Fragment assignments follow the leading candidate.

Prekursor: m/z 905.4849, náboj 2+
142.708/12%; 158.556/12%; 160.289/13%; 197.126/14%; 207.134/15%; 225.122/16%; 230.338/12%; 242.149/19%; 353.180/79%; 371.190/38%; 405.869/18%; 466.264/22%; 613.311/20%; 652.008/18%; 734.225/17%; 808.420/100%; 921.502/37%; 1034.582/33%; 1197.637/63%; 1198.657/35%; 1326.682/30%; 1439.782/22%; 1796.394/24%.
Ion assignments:
ion	m/z
y(8)	808.420
y(9) +L	921.502
y(10) +L	1034.582
y(11) +Y	1197.637
y(12) +E	1326.682
y(13) +L	1439.782
b(3) +ELQ	371.190
b(5) +LE	613.311
b(2)-18	225.122
b(3)-18	353.180
b(4)-18	466.264
internal LQ	242.149
Suggested sequence: ELQLEYLLGAFESLGK (strong, 90%)
Chemical formula: C84H132N18O26
Matched intensity: 72%
Taxon: Homo sapiens
Measured neutral mass: 1808.955 Da
Stretches of unproven order: E1-Q3, G9-K16

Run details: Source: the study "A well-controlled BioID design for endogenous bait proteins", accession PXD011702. organism=Homo sapiens. Conditions of this sample: strain: HCT116; material: cells; treatment: doxorubicin and biotin; dose: doxorubicin 1 µM; biotin 50 µM; time: 24 h; medium: McCoy's 5A with dialyzed FBS; extract: streptavidin enrichment of biotinylated proteins. The protease here was trypsin. Spectrometer: Q Exactive. Charge deconvolution was applied to those fragments whose charge was readable.